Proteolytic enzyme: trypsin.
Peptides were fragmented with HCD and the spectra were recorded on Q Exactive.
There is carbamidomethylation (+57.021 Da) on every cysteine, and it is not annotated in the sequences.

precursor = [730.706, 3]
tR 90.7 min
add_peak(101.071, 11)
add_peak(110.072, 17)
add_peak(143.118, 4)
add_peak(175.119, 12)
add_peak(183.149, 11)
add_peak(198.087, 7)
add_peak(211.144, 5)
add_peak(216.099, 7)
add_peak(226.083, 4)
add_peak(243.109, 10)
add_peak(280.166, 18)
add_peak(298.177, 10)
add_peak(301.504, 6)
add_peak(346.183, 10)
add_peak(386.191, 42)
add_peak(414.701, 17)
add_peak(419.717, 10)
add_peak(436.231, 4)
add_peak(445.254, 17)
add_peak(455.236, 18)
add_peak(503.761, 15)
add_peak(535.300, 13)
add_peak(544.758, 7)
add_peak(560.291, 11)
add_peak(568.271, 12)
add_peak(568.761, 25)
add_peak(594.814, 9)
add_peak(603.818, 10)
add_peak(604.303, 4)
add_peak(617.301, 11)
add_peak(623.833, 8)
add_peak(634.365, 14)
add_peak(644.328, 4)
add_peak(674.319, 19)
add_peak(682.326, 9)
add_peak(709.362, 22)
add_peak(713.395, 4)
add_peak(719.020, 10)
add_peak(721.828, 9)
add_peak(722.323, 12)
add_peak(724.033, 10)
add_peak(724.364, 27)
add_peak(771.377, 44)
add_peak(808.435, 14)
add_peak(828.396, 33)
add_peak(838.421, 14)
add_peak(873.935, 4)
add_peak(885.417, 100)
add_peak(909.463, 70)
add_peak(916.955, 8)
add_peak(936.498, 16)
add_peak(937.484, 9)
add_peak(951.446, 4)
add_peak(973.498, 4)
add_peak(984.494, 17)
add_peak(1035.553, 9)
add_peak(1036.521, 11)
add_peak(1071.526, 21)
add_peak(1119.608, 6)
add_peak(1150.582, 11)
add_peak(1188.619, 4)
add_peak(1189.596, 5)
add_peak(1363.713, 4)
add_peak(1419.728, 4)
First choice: VAQHVVGM(+15.99)APLSVGGPGGDVGGGR
Confidence: near certain, 99%
Elemental formula: C92H152N30O30S
Theoretical neutral mass: 2189.1011 Da
Explained intensity: 67%
Bonds covered: 16 of 23
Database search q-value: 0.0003
Source protein: Translation elongation factor EFTs/EF1B dimerisation domain-containing protein (A0A8V1A944)
Organism: Gallus gallus
Observed mass: 2189.096 Da
Annotated peaks:
  175.119 y1
  346.183 y4
  445.254 y5
  617.301 y7
  674.319 y8
  771.377 y9
  386.191 y9^2+
  828.396 y10
  414.701 y10^2+
  885.417 y11
  984.494 y12
  1071.526 y13
  436.231 b4
  535.300 b5
  634.365 b6
  838.421 b8
  419.717 b8^2+
  909.463 b9
  455.236 b9^2+
  503.761 b10^2+
  1119.608 b11
  603.818 b12^2+
  1188.619 b12-18
  1189.596 b12-17
  594.814 b12-18^2+
  143.118 a2
  183.149 int. PL-28
  211.144 int. PL
  280.166 int. PLS-18
  298.177 int. PLS
  101.071 Imm-Q
  110.072 Imm-H